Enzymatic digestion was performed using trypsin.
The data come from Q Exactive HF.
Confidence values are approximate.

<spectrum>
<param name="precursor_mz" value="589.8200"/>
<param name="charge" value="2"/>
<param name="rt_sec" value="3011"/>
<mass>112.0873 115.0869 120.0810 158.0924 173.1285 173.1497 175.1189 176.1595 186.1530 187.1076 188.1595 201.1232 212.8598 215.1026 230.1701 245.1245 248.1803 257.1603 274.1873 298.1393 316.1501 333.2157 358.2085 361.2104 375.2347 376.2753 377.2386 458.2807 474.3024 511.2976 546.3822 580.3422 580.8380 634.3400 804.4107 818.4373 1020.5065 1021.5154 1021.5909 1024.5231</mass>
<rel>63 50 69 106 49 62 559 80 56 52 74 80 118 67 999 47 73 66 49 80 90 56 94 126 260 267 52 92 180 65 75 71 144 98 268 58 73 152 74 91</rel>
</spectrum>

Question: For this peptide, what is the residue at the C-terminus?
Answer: Arginine [R].

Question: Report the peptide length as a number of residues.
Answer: Its length is 8 residues.

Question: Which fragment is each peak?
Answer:
175.1189 y1
375.2347 y3
818.4373 y7
361.2104 b1
804.4107 b5
158.0924 y1-NH3
245.1245 y2-NH3
358.2085 y3-NH3
333.2157 a1
298.1393 int. DLS-H2O
316.1501 int. DLS
112.0873 imm(R-NH3)
230.1701 intact tag

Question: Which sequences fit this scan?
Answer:
#1 (+229.16)-MLNTDLSR, probability 99%

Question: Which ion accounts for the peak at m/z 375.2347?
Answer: It is y3 at m/z 375.2347: the last 3 residues (LSR), charge 1+.

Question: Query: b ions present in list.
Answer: b1 and b5.

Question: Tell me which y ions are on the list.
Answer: y1, y3 and y7.